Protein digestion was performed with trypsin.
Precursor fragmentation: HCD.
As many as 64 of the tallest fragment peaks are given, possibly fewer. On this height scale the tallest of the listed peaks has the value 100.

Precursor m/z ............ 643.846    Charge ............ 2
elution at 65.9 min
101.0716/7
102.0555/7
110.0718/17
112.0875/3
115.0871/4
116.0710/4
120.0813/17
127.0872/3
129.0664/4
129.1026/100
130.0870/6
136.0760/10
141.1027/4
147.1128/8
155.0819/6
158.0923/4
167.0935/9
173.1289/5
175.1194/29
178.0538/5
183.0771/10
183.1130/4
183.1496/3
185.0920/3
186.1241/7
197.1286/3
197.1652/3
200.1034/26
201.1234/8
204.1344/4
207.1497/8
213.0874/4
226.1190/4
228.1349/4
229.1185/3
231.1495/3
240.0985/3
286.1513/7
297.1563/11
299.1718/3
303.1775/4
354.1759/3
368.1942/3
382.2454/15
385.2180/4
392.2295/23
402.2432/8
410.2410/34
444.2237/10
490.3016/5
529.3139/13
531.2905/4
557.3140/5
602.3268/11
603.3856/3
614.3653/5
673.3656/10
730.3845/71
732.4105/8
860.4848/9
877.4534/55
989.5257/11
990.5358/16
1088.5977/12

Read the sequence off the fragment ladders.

The 2+ precursor at m/z 643.846 corresponds to a neutral mass of 1285.677 Da.

The y series goes from the C-terminus, and its starting value is water plus a proton (19.018):
y1 175.1194: +156.1016 = R
y2 303.1775: +128.0581 = Q
y3 402.2432: +99.0657 = V
y4 531.2905: +129.0473 = E
y5 602.3268: +71.0363 = A
y6 673.3656: +71.0388 = A
y7 730.3845: +57.0189 = G
y8 877.4534: +147.0689 = F
y9 990.5358: +113.0824 = L/I
Delta mass, final y ion to intact peptide (MH+): 296.15 = an unresolved gap

b fragments, read from the N-terminus, starting with one proton (1.007):
b? 297.1563: +296.1490 = an unresolved gap
b? 410.2410: +113.0847 = L/I
b? 557.3140: +147.0730 = F

Sequence with mass gaps: <296.1490>LFGAAEVQR. L stands for leucine or isoleucine, which have the same mass.

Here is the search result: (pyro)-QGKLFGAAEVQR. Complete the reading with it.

296.1490: (pyro)-QGK, 296.148 by calculation
Total: 1285.678 Da calculated, 1285.677 Da from the precursor.

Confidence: 99%
Assigned peaks: [(175.12, "y1"), (303.18, "y2"), (402.24, "y3"), (531.29, "y4"), (602.33, "y5"), (673.37, "y6"), (730.38, "y7"), (877.45, "y8"), (990.54, "y9"), (297.16, "b3"), (410.24, "b4"), (557.31, "b5"), (158.09, "y1-NH3"), (286.15, "y2-NH3"), (385.22, "y3-NH3"), (392.23, "b4-H2O"), (382.25, "a4"), (529.31, "a5"), (129.07, "internal GA"), (186.12, "internal GK"), (200.10, "internal GAA"), (201.12, "internal EV-CO"), (228.13, "internal VQ"), (229.12, "internal EV"), (101.07, "Q immonium"), (102.06, "E immonium"), (112.09, "R-NH3 immonium"), (120.08, "F immonium")]